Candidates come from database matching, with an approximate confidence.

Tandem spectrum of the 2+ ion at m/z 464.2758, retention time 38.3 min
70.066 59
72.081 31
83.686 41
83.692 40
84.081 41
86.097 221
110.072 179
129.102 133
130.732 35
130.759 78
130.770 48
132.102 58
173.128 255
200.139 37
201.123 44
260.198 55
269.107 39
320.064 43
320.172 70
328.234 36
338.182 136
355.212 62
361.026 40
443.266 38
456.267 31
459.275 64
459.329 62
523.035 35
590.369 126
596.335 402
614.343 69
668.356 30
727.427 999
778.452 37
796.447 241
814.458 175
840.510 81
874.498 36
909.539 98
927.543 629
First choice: SLHMKAKL
Certainty: 99%
Formula: C41H74N12O10S | Backbone bonds with an ion: 6 of 7 | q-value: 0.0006 | Protein: Protein unc-93 homolog B1 (UNC93B1, Q9H1C4) | Location: 490-497 | Measured neutral mass: 926.537 Da
Peak annotations:
84.081  imm K-NH3
86.097  imm L/I
110.072  imm H
132.102  y1+
173.128  a2+
200.139  internal-KA
201.123  b2+
260.198  y2+
269.107  internal-HM
320.172  b3-H2O+
328.234  internal-KAK
338.182  b3+
459.275  internal-MKAK
459.329  y4+
590.369  y5+
668.356  b6+
727.427  y6+
796.447  b7+
840.510  y7+
927.543  p+

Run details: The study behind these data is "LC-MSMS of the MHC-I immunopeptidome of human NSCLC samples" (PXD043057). This sample is of Homo sapiens origin. The spectra come from peptides that were not subjected to protease digestion. Instrument | orbitrap.